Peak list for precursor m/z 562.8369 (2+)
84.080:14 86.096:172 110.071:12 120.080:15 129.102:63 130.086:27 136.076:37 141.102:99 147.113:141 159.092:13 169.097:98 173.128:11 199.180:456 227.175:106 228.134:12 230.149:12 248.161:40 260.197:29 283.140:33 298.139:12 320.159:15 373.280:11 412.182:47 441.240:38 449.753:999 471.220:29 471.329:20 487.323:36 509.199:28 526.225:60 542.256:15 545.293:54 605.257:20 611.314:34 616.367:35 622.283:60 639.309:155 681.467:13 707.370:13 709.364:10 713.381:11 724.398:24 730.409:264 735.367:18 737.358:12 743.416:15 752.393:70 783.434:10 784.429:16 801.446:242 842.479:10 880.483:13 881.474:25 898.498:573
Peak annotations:
84.080  immonium K-NH3
86.096  immonium L/I
129.102  y1-H2O
130.086  y1-NH3
141.102  int PA-CO
147.113  y1
169.097  int PA
199.180  a2
227.175  b2
228.134  int NL
260.197  y2
283.140  int PAN
373.280  y3
412.182  int PANE
441.240  y8-NH3++
449.753  y8++
471.220  int NENL
487.323  y4
526.225  int PANEN
616.367  y5
639.309  int PANENL
713.381  y6-NH3
724.398  a7
730.409  y6
735.367  b7-NH3
752.393  b7
783.434  y7-H2O
801.446  y7
880.483  y8-H2O
881.474  y8-NH3
898.498  y8
Sequence: LIPANENLIK - 0.99
Modified residues: none
Chemical formula: C51H89N13O15
Monoisotopic mass: 1123.6601 Da
Mass error: -0.8 ppm
Share of listed intensity explained: 89%
Backbone bonds with an ion: 8 of 9
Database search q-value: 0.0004
Protein match: Ribosome maturation factor RimM (rimM, A0A2G9IH08)
Organism: Prevotella intermedia
Measured neutral mass: 1123.659 Da

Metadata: The sample originates from Prevotella intermedia ATCC 25611 = DSM 20706. The protein sample was treated with trypsin for digestion. The instrument was Orbitrap Fusion Lumos.